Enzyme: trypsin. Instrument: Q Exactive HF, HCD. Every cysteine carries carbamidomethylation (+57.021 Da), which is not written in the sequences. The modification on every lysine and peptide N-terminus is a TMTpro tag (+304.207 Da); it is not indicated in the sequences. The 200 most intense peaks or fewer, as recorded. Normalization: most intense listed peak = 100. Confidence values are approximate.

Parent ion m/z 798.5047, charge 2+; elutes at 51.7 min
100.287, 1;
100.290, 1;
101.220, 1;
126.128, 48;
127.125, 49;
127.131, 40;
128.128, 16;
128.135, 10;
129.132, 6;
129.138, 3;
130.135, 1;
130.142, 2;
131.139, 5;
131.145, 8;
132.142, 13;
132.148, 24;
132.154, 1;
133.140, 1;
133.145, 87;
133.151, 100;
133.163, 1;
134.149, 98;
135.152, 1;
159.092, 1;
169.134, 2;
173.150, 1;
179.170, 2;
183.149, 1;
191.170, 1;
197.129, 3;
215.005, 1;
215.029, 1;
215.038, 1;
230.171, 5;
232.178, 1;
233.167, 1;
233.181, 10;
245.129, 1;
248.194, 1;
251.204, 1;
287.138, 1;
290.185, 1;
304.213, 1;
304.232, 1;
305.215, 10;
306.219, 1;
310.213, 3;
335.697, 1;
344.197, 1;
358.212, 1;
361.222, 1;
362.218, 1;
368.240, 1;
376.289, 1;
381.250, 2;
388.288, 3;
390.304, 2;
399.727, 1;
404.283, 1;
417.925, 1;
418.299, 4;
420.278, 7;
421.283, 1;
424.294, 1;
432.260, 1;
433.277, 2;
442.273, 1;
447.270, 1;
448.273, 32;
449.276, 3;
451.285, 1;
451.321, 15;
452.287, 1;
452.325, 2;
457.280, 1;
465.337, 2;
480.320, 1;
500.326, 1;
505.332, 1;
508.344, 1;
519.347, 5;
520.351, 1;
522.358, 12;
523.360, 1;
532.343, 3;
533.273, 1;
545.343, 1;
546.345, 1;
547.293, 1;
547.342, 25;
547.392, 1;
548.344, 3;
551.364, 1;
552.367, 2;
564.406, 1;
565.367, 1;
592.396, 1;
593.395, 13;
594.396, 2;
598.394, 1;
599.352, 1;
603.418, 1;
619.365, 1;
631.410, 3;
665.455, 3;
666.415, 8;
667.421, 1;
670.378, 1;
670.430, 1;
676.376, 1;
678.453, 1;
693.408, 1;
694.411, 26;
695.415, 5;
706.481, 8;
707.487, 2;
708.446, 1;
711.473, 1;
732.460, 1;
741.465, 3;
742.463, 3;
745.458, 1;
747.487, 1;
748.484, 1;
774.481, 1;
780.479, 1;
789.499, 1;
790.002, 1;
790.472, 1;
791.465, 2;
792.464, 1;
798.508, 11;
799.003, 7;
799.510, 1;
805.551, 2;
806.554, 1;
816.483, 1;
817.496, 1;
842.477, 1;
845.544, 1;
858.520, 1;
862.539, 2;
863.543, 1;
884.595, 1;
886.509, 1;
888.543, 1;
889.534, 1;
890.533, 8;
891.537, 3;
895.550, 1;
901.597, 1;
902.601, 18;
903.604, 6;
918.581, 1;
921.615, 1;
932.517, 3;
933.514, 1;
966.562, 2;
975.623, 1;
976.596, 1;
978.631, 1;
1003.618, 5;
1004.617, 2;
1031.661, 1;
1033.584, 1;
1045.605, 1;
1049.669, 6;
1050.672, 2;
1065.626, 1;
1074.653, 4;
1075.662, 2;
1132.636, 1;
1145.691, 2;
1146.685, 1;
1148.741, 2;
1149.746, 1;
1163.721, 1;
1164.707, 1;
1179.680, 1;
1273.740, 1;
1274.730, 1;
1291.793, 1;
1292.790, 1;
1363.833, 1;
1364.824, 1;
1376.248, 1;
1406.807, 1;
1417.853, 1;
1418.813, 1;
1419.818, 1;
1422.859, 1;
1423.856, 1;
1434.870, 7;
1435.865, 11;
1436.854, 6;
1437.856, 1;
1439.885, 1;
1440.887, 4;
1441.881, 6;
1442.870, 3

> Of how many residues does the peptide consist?
9 residues long.

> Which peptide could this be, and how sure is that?
E(me)VFPVLAAK - good, 90%

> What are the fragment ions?
451.32 y1, 522.36 y2, 593.40 y3, 706.48 y4, 805.55 y5, 902.60 y6, 1049.67 y7, 1148.74 y8, 448.27 b1, 547.34 b2, 694.41 b3, 791.47 b4, 890.53 b5, 1003.62 b6, 1074.65 b7, 1145.69 b8, 505.33 y2-NH3, 420.28 a1, 519.35 a2, 666.42 a3, 862.54 a5, 975.62 a6, 789.50 p-H2O^2, 798.51 p^2, 169.13 internal-PV-CO, 197.13 internal-PV, 245.13 internal-FP, 310.21 internal-PVL, 344.20 internal-VFP, 381.25 internal-PVLA, 452.29 internal-PVLAA, 457.28 internal-FPVL, 305.22 whole tag, 126.13 tag reporter, 127.13 tag reporter, 127.13 tag reporter, 128.13 tag reporter, 128.14 tag reporter, 129.13 tag reporter, 129.14 tag reporter, 130.14 tag reporter, 130.14 tag reporter, 131.14 tag reporter, 131.15 tag reporter, 132.14 tag reporter, 132.15 tag reporter, 132.15 tag reporter, 133.14 tag reporter, 133.15 tag reporter, 133.15 tag reporter, 134.15 tag reporter, 135.15 tag reporter, 306.22 whole tag 13C, 421.28 a1 13C, 449.28 b1 13C, 452.33 y1 13C, 520.35 a2 13C, 523.36 y2 13C, 548.34 b2 13C, 594.40 y3 13C, 667.42 a3 13C, 695.42 b3 13C, 707.49 y4 13C, 790.00 p-H2O^2 13C, 792.46 b4 13C, 799.00 p^2 13C, 799.51 p^2 13C2, 806.55 y5 13C, 863.54 a5 13C, 891.54 b5 13C, 903.60 y6 13C, 1004.62 b6 13C, 1050.67 y7 13C, 1075.66 b7 13C, 1146.69 b8 13C, 1149.75 y8 13C

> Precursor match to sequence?
Calc. m/z 798.5045, error +0.3 ppm.